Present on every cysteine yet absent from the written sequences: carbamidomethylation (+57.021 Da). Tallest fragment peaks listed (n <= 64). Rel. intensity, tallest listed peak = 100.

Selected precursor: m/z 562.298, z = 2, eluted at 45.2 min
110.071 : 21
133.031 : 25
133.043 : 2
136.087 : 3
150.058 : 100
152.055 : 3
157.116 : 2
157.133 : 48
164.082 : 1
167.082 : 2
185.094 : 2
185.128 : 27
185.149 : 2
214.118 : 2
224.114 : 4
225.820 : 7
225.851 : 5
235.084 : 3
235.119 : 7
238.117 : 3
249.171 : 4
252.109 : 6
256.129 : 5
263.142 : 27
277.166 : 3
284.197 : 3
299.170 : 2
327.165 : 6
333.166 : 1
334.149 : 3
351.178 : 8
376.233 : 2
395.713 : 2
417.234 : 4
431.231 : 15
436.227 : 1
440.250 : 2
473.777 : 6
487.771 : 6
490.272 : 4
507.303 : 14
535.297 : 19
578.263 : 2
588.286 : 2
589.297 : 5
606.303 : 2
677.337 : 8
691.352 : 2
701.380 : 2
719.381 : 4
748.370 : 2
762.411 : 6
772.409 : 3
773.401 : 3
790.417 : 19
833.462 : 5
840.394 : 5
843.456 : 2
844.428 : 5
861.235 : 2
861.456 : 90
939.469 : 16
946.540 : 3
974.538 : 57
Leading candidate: AIVNHPSAALM (prob. 0.99)
Modified residues: none; Elemental formula: C49H82N14O14S; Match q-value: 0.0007; Protein: AT-rich interactive domain-containing protein 2 (ARID2, Q68CP9); Organism: Homo sapiens; Peptide ends: one end was not made by the enzyme
Assigned peaks: 150.06 is y1, 263.14 is y2, 589.30 is y6, 840.39 is y8, 939.47 is y9, 185.13 is b2, 284.20 is b3, 535.30 is b5, 719.38 is b7, 790.42 is b8, 395.71 is b8²⁺, 861.46 is b9, 431.23 is b9²⁺, 974.54 is b10, 487.77 is b10²⁺, 772.41 is b8-H2O, 844.43 is b9-NH3, 157.13 is a2, 507.30 is a5, 833.46 is a9, 946.54 is a10, 214.12 is internal-VN, 224.11 is internal-NH-CO, 235.12 is internal-HP, 238.12 is internal-PSA-H2O, 252.11 is internal-NH, 256.13 is internal-PSA, 327.17 is internal-PSAA, 351.18 is internal-VNH, 440.25 is internal-PSAAL, 110.07 is Imm-H

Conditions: Origin (species): Homo sapiens. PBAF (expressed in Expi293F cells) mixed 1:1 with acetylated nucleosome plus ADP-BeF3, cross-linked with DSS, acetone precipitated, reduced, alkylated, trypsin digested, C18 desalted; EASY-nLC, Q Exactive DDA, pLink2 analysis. Proteolytic enzyme: trypsin. Spectra were acquired by HCD fragmentation; the instrument was Q Exactive.